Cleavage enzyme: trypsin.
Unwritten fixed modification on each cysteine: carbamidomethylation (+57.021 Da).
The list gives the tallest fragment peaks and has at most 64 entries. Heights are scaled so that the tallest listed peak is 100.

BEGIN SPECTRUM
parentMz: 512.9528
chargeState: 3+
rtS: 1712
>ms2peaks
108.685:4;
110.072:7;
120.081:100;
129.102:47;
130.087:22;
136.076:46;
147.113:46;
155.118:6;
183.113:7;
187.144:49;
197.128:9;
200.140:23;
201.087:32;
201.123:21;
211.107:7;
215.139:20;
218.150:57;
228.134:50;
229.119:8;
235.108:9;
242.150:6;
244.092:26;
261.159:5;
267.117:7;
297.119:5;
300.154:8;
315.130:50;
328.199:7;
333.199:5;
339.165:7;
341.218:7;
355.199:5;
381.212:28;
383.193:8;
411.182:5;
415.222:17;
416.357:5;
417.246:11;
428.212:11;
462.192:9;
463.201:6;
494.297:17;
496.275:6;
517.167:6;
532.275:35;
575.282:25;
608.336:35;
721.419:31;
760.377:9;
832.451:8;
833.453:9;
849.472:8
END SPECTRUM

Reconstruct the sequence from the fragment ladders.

Precursor: m/z 512.9528; charge: 3+; neutral mass: 1535.837 Da.

y series, reading in from the C-terminus, initial value water plus a proton (19.018):
y1 147.113: +128.095 = K
y2 218.150: +71.037 = A
y3 381.212: +163.062 = Y
y4 494.297: +113.085 = L/I
y5 608.336: +114.039 = N
y6 721.419: +113.083 = L/I
y7 849.472: +128.053 = Q
End of the y ladder to MH+: 687.37 = a stretch that the mass alone does not identify

b series, N-terminal end first, starting from the mass of a proton (1.007):
b2 228.134: +227.127 = a gap that fits A + R, or L/I + N, or Q + V (order open)
b4 428.212: +200.078 = a gap that fits A + E (order open)
b5 575.282: +147.070 = F

The complement of y 849.472 lies 113.10 from b 575.282: L/I

Putting the steps together: {227.127}{200.078}FLQLNLYAK. This is not a full sequence. Any L could be I.

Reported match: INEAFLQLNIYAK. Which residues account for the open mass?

227.127 Da is IN, whose residues add up to 227.127.
200.078 Da is EA, whose residues add up to 200.080.
Peptide mass: 1535.835 Da (calculated).

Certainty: 99%
Fragment ions:
- y1, 147.11
- y2, 218.15
- y3, 381.21
- y4, 494.30
- y5, 608.34
- y6, 721.42
- y7, 849.47
- b2, 228.13
- b4, 428.21
- b5, 575.28
- y1-H2O, 129.10
- y1-NH3, 130.09
- y2-NH3, 201.12
- y7-NH3, 832.45
- b2-NH3, 211.11
- b3-H2O, 339.17
- b4-NH3, 411.18
- a2, 200.14
- int. EA, 201.09
- int. YA, 235.11
- int. LQ, 242.15
- int. NE, 244.09
- int. FL, 261.16
- int. NEA-H2O, 297.12
- int. NEA, 315.13
- int. LNI, 341.22
- F immonium, 120.08
- Y immonium, 136.08
- y7-NH3 M+1, 833.45